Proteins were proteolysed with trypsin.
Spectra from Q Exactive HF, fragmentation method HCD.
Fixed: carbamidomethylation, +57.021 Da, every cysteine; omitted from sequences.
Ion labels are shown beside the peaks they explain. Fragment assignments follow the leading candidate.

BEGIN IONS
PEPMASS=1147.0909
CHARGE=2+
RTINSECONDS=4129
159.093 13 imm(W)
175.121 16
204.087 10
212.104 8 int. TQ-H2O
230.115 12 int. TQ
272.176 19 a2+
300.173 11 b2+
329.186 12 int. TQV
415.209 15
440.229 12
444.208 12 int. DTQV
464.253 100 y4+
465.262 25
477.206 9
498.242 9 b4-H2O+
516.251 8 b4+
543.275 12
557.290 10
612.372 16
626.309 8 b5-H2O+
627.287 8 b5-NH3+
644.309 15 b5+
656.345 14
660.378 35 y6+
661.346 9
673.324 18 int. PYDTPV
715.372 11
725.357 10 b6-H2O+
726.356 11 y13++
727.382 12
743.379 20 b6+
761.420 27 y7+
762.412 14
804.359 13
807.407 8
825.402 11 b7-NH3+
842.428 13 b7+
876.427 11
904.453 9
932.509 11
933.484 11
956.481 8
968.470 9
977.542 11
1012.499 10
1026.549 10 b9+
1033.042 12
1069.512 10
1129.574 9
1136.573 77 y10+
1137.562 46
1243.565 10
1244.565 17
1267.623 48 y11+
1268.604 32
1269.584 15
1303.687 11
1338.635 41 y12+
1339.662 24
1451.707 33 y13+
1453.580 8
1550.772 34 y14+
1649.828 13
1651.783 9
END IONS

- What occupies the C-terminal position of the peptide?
  Lysine (K).

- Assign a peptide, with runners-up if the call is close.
  WLDTQVVLAMPYDTPVPGYK
Confidence: 99%
Alternatives: none close